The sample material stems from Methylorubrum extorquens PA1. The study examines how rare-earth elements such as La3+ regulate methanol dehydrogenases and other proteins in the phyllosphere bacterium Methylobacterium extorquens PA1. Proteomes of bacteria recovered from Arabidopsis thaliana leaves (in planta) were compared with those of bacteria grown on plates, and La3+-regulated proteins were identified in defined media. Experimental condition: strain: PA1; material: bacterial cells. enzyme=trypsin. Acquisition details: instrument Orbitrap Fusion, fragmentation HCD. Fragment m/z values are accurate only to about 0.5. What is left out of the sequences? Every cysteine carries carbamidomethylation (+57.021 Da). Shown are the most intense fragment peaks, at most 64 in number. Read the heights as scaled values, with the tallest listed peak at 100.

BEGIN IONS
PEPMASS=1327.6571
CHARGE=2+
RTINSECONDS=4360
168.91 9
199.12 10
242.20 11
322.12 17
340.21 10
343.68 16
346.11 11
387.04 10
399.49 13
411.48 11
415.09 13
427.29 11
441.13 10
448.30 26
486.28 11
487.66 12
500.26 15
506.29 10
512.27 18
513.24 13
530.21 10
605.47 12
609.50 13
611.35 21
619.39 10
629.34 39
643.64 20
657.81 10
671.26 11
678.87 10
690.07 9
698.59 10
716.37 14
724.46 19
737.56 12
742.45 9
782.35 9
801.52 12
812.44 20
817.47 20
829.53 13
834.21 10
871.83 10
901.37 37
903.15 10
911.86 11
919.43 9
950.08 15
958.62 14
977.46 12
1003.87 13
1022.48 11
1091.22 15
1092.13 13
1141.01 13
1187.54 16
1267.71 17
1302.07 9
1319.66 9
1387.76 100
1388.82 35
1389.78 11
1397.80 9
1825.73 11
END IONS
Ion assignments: {"y(4)": 448.30, "y(8)": 817.47, "y(14)": 1387.76, "b(5)": 500.26, "b(6) +E": 629.34, "b(7) +I": 742.45, "b(8) +S": 829.53, "b(12)": 1267.71, "b(6)-H2O": 611.35, "b(7)-H2O": 724.46, "a(8)": 801.52, "y(14) isotope": 1388.82}
Candidates, best first:
  AVLDTEISPELVPASEGEGPQSTEAK (confidence 90%)
Modifications: none
Formula: C113H184N28O45
Calculated monoisotopic mass: 2653.2970 Da
Matched intensity: 34%
Protein match: Glutamine-dependent NAD(+) synthetase (nadE, A0AAX3WF61)
Order not fixed by the main ion series: A1-T5, P9-V12, P13-E18, G19-S22, T23-K26